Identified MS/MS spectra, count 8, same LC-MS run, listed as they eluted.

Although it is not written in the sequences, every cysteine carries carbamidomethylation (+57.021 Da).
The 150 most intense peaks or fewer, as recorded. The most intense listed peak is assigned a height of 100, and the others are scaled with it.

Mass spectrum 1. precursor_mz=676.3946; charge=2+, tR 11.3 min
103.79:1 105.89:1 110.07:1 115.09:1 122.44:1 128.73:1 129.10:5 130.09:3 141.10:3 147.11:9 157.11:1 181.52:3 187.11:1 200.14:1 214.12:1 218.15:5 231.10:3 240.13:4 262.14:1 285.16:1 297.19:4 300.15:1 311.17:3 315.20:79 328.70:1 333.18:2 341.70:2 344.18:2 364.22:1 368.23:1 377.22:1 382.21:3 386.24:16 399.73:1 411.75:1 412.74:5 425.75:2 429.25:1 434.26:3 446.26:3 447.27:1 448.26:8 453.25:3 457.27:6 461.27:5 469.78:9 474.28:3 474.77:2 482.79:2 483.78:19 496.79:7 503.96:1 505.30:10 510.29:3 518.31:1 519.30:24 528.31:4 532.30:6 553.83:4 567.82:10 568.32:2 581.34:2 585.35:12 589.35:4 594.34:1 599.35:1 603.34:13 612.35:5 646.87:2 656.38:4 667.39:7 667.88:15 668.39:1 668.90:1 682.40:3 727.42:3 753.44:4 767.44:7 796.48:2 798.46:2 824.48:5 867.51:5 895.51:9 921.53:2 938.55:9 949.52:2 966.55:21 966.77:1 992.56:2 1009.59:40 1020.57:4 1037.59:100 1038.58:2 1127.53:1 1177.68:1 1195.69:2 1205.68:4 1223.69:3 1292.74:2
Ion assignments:
* 147.11 = y1 +K
* 218.15 = y2 +A
* 315.20 = y3 +P
* 386.24 = y4 +A
* 528.31 = y6 +AA
* 599.35 = y7 +A
* 767.44 = y9 +PA
* 1195.69 = y14
* 585.35 = b6
* 682.40 = b7 +P
* 341.70 = b7^2
* 753.44 = b8 +A
* 377.22 = b8^2
* 824.48 = b9 +A
* 412.74 = b9^2
* 895.51 = b10 +A
* 448.26 = b10^2
* 966.55 = b11 +A
* 483.78 = b11^2
* 1037.59 = b12 +A
* 519.30 = b12^2
* 567.82 = b13^2 +P
* 1205.68 = b14 +A
* 603.34 = b14^2
* 129.10 = y1-H2O
* 130.09 = y1-NH3
* 200.14 = y2-H2O
* 297.19 = y3-H2O
* 1177.68 = y14-H2O
* 949.52 = b11-NH3
* 474.77 = b11-H2O^2
* 1020.57 = b12-NH3
* 510.29 = b12-H2O^2
* 594.34 = b14-H2O^2
* 796.48 = a9
* 867.51 = a10
* 938.55 = a11
* 1009.59 = a12
* 667.39 = prec-H2O^2
* 667.88 = prec-NH3^2
* 214.12 = AAA internal
* 240.13 = PAA internal
* 285.16 = AAAA internal
* 311.17 = PAAA internal
* 382.21 = PAAAA internal
* 453.25 = PAAAAA internal
* 568.32 = b13^2 isotope
Suggested sequence: RAASAKPAAAAAPAK
Estimated probability: 0.99

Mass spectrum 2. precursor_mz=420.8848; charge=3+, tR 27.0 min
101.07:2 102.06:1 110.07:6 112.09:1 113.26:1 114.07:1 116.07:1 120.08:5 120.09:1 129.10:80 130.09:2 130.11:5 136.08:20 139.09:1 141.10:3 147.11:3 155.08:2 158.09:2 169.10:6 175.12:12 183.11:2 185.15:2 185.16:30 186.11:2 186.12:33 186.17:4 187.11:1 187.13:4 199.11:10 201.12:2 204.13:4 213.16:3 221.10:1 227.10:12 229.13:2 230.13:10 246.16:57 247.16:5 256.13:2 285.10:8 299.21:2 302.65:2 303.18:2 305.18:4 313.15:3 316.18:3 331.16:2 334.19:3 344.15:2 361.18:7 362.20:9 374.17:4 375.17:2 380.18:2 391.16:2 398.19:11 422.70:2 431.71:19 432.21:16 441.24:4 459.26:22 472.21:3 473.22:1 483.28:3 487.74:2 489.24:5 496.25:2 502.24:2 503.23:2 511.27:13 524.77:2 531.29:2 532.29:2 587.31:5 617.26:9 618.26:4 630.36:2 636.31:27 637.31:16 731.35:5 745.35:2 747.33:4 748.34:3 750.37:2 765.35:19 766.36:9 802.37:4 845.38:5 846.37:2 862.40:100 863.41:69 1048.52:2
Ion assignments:
* 147.11 = y1 +K
* 204.13 = y2 +G
* 305.18 = y3 +T
* 362.20 = y4 +G
* 459.26 = y5 +P
* 230.13 = y5^2
* 587.31 = y7 +GA
* 750.37 = y8 +Y
* 285.10 = b2 +HM[Oxidation]
* 398.19 = b3 +L
* 511.27 = b4 +L
* 731.35 = b6 +YG
* 129.10 = y1-H2O
* 130.09 = y1-NH3
* 186.12 = y2-H2O
* 441.24 = y5-H2O
* 221.10 = b2-CH4SO
* 334.19 = b3-CH4SO
* 380.18 = b3-H2O
* 483.28 = a4
* 110.07 = imm(H)
* 136.08 = imm(Y)
* 130.11 = y1-H2O isotope
* 187.13 = y2-H2O isotope
Suggested sequence: HM[Oxidation]LLYGAPGTGK
Estimated probability: 0.99

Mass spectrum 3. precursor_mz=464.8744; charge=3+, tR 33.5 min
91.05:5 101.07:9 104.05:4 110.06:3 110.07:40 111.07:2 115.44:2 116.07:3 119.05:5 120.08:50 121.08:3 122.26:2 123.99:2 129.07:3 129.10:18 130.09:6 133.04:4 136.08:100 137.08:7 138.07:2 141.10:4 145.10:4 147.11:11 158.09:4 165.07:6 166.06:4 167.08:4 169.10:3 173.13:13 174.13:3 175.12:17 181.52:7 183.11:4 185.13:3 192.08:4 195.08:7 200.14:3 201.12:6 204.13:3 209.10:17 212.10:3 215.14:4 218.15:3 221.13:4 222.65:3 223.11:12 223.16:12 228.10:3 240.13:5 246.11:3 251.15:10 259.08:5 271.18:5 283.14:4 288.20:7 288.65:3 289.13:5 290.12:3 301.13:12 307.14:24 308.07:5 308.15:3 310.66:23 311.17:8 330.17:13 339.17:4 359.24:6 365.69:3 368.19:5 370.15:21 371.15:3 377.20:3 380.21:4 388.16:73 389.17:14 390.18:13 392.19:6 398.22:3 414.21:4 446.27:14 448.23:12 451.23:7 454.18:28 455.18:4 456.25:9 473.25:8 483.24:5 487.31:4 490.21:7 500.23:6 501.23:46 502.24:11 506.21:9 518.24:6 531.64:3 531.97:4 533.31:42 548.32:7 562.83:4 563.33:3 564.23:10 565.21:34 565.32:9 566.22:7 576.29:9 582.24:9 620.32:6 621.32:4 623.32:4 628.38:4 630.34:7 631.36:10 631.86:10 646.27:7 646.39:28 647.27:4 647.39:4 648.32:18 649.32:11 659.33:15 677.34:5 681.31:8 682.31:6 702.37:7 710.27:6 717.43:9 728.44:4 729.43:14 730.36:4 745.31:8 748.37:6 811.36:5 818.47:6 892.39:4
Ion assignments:
* 147.11 = y1 +K
* 307.14 = y2 +C
* 454.18 = y3 +M[Oxidation]
* 582.24 = y4 +Q
* 745.31 = y5 +Y
* 388.16 = b3 +SYH
* 648.32 = b5 +IF
* 129.10 = y1-H2O
* 130.09 = y1-NH3
* 289.13 = y2-H2O
* 290.12 = y2-NH3
* 390.18 = y3-CH4SO
* 518.24 = y4-CH4SO
* 564.23 = y4-H2O
* 565.21 = y4-NH3
* 681.31 = y5-CH4SO
* 370.15 = b3-H2O
* 483.24 = b4-H2O
* 223.11 = a2
* 620.32 = a5
* 398.22 = HIF internal
* 414.21 = YHI internal
* 101.07 = imm(Q)
* 104.05 = imm(M)
* 110.07 = imm(H)
* 120.08 = imm(F)
* 133.04 = imm(C(cam))
* 136.08 = imm(Y)
* 111.07 = imm(H) isotope
* 121.08 = imm(F) isotope
* 137.08 = imm(Y) isotope
* 308.15 = y2 isotope
* 371.15 = b3-H2O isotope
* 389.17 = b3 isotope
* 455.18 = y3 isotope
* 566.22 = y4-NH3 isotope
* 621.32 = a5 isotope
* 649.32 = b5 isotope
* 682.31 = y5-CH4SO isotope
Suggested sequence: SYHIFYQM[Oxidation]CK
Estimated probability: 0.99
Apparently also in the isolation window: AHPAAQTALSSALR (3+), giving y1 175.12, b2 209.10, y2 288.20, y3 359.24, b4 377.20, y4 446.27, b5 448.23, y5 533.31, b6 576.29, y6 646.39, b7 677.34, y7 717.43, b8 748.37, y8 818.47

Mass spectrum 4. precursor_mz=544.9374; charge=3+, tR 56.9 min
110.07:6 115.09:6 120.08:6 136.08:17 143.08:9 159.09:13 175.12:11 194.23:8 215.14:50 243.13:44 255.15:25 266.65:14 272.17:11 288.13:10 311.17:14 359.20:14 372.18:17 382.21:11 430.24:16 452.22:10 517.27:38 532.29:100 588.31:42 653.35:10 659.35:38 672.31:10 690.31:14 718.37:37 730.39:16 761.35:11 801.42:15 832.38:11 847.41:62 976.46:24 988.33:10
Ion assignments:
* 175.12 = y1 +R
* 272.17 = y2 +P
* 359.20 = y3 +S
* 430.24 = y4 +A
* 517.27 = y5 +S
* 588.31 = y6 +A
* 659.35 = y7 +A
* 730.39 = y8 +A
* 801.42 = y9 +A
* 690.31 = b7
* 761.35 = b8 +A
* 832.38 = b9 +A
* 255.15 = y2-NH3
* 672.31 = b7-H2O
* 311.17 = PAAA internal
* 382.21 = PAAAA internal
* 136.08 = imm(Y)
Suggested sequence: EGYTPAAAAAAAASASPR
Estimated probability: 0.99

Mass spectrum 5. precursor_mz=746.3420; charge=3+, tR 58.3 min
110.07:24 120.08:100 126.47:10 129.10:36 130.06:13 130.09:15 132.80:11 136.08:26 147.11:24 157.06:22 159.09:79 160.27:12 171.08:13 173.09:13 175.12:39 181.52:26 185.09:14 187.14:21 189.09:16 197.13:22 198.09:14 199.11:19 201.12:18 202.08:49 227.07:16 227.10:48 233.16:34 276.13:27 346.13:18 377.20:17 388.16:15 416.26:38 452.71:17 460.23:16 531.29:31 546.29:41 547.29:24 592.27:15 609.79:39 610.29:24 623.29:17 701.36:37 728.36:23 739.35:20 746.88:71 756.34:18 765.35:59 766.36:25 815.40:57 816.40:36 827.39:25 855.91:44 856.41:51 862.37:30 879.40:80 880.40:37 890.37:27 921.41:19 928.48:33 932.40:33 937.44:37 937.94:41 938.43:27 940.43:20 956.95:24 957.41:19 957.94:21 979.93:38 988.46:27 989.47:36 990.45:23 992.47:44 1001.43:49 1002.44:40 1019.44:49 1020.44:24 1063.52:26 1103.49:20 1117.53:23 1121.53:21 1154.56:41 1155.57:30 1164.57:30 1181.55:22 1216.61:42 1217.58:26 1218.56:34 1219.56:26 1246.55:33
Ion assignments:
* 175.12 = y1 +R
* 416.26 = y3 +QI
* 531.29 = y4 +D
* 765.35 = y6 +SM[Oxidation]
* 879.40 = y7 +N
* 992.47 = y8 +L
* 1121.53 = y9 +E
* 1218.56 = y10 +P
* 609.79 = y10^2
* 932.40 = b8
* 1019.44 = b9 +S
* 701.36 = y6-CH4SO
* 815.40 = y7-CH4SO
* 862.37 = y7-NH3
* 928.48 = y8-CH4SO
* 1103.49 = y9-H2O
* 979.93 = y17-H2O^2
* 1001.43 = b9-H2O
* 233.16 = a2
* 110.07 = imm(H)
* 120.08 = imm(F)
* 610.29 = y10^2 isotope
* 766.36 = y6 isotope
* 816.40 = y7-CH4SO isotope
* 880.40 = y7 isotope
* 1002.44 = b9-H2O isotope
* 1020.44 = b9 isotope
* 1219.56 = y10 isotope
Suggested sequence: IFCM[Oxidation]HGGLSPELNSM[Oxidation]DQIR
Estimated probability: 0.99

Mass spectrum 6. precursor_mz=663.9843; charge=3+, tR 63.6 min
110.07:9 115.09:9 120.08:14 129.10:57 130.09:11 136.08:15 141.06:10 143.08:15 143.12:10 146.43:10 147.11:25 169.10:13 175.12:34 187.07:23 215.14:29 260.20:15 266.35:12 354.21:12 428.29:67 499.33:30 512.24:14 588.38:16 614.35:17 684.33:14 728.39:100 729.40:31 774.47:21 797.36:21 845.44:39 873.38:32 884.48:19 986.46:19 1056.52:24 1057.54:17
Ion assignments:
* 147.11 = y1 +K
* 260.20 = y2 +L
* 428.29 = y4 +PA
* 499.33 = y5 +A
* 614.35 = y6 +D
* 728.39 = y7 +N
* 884.48 = y9 +GV
* 1056.52 = y11 +GD
* 129.10 = y1-H2O
* 130.09 = y1-NH3
* 512.24 = b5-H2O
* 684.33 = b7-H2O
* 215.14 = a2
* 169.10 = AP internal
* 187.07 = GE internal
* 729.40 = y7 isotope
Suggested sequence: ELGETTAMTGDGVNDAPALK
Estimated probability: 0.90

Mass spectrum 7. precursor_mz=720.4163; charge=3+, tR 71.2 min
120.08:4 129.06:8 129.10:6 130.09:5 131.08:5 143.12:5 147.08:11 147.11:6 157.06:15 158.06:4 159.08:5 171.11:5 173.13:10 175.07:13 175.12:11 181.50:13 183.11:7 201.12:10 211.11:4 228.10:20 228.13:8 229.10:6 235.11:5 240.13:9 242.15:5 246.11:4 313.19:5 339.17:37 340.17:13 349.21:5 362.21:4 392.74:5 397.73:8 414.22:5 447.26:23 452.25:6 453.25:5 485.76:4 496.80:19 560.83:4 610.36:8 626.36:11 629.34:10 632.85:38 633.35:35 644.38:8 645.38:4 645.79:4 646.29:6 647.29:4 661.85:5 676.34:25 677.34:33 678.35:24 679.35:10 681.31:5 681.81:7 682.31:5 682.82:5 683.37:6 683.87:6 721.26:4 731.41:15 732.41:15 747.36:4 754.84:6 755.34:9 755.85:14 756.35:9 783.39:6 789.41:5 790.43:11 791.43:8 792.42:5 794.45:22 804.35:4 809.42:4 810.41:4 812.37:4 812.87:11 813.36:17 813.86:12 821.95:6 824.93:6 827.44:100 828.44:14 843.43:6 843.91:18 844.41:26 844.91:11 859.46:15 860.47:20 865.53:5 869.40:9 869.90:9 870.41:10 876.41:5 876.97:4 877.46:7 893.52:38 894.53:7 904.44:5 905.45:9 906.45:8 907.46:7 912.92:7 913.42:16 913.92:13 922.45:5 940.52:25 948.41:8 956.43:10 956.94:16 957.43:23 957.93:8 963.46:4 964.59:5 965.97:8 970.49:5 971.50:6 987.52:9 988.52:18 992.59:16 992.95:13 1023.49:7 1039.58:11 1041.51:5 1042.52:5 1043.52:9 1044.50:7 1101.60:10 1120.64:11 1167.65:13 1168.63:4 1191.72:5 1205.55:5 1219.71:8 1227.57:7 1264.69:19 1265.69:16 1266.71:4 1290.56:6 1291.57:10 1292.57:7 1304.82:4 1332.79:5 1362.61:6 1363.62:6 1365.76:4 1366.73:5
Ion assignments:
* 175.12 = y1 +R
* 629.34 = y5
* 827.44 = y7 +PT
* 414.22 = y7^2
* 940.52 = y8 +L
* 1039.58 = y9 +V
* 1167.65 = y10 +Q
* 1266.71 = y11 +V
* 626.36 = b6
* 362.21 = b7^2 +P
* 794.45 = b8 +A
* 397.73 = b8^2
* 893.52 = b9 +V
* 447.26 = b9^2
* 992.59 = b10 +V
* 496.80 = b10^2
* 1120.64 = b11 +Q
* 560.83 = b11^2
* 1219.71 = b12 +V
* 610.36 = b12^2
* 1332.79 = b13 +L
* 809.42 = y7-H2O
* 865.53 = a9
* 964.59 = a10
* 1191.72 = a12
* 240.13 = APA internal
* 828.44 = y7 isotope
* 894.53 = b9 isotope
Suggested sequence: RTLPSAPAVVQVLPTPQTQR
Estimated probability: 0.90

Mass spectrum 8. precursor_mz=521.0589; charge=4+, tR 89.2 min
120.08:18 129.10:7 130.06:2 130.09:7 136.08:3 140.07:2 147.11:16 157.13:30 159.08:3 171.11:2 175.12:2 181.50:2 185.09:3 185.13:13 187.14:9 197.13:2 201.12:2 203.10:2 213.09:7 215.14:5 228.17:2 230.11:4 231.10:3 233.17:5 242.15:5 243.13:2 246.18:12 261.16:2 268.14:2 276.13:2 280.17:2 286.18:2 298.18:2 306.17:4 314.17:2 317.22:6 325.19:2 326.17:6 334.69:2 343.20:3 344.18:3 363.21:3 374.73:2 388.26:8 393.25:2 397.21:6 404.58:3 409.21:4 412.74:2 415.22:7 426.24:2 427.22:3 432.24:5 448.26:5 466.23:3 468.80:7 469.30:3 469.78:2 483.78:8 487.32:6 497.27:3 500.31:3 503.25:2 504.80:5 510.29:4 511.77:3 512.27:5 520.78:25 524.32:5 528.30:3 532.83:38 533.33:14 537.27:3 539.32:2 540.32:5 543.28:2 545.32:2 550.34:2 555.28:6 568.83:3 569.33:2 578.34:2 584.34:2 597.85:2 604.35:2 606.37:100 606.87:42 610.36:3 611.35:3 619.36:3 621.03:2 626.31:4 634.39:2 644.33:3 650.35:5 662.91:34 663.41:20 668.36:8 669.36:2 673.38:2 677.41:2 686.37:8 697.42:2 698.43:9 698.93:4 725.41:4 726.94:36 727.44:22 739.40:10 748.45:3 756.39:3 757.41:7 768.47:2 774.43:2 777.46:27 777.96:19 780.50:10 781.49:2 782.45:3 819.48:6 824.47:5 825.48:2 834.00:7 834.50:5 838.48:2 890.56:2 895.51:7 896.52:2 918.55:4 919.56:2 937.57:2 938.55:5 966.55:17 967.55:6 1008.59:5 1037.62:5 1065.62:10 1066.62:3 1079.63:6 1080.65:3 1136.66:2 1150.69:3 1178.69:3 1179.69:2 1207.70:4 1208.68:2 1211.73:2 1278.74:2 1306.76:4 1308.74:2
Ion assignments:
* 147.11 = y1 +K
* 246.18 = y2 +V
* 317.22 = y3 +A
* 388.26 = y4 +A
* 487.32 = y5 +V
* 780.50 = y8 +PPV
* 468.80 = y9^2 +R
* 532.83 = y10^2 +Q
* 1211.73 = y11 +F
* 606.37 = y11^2
* 404.58 = y11^3
* 662.91 = y12^2 +L
* 698.43 = y13^2 +A
* 726.94 = y14^2 +G
* 777.46 = y15^2 +T
* 834.00 = y16^2 +L
* 185.13 = b2 +AL
* 314.17 = b3 +E
* 415.22 = b4 +T
* 528.30 = b5 +L
* 686.37 = b7 +TG
* 757.41 = b8 +A
* 129.10 = y1-H2O
* 130.09 = y1-NH3
* 228.17 = y2-H2O
* 524.32 = y10-NH3^2
* 597.85 = y11-NH3^2
* 397.21 = b4-H2O
* 510.29 = b5-H2O
* 611.35 = b6-H2O
* 668.36 = b7-H2O
* 739.40 = b8-H2O
* 838.48 = b16-H2O^2
* 157.13 = a2
* 286.18 = a3
* 500.31 = a5
* 159.08 = TG internal
* 171.11 = VA internal
* 187.14 = TL-CO internal
* 197.13 = PV internal
* 203.10 = ET-CO internal
* 213.09 = ET-H2O internal
* 215.14 = TL internal
* 230.11 = TGA internal
* 231.10 = ET internal
* 233.17 = LF-CO internal
* 242.15 = GAL internal
* 243.13 = LE internal
* 261.16 = LF internal
* 276.13 = FQ internal
* 326.17 = LET-H2O internal
* 343.20 = LTGA internal
* 344.18 = LET internal
* 393.25 = PPVV internal
* 432.24 = FQR internal
* 545.32 = LFQR internal
* 120.08 = imm(F)
* 533.33 = y10^2 isotope
* 606.87 = y11^2 isotope
* 663.41 = y12^2 isotope
* 669.36 = b7-H2O isotope
* 698.93 = y13^2 isotope
* 727.44 = y14^2 isotope
* 777.96 = y15^2 isotope
* 781.49 = y8 isotope
* 834.50 = y16^2 isotope
Suggested sequence: ALETLTGALFQRPPVVAAVK
Estimated probability: 0.99

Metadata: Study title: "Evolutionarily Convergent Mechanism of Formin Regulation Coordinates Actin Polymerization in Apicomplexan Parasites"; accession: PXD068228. This sample is of Toxoplasma gondii ME49 origin. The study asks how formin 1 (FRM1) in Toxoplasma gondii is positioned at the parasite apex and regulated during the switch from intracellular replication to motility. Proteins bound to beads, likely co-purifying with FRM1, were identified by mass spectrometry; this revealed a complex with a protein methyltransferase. The sample: strain: ME49; extract: in-gel tryptic digest. Digestion enzyme: trypsin. Measurements were performed with Orbitrap Eclipse as the instrument.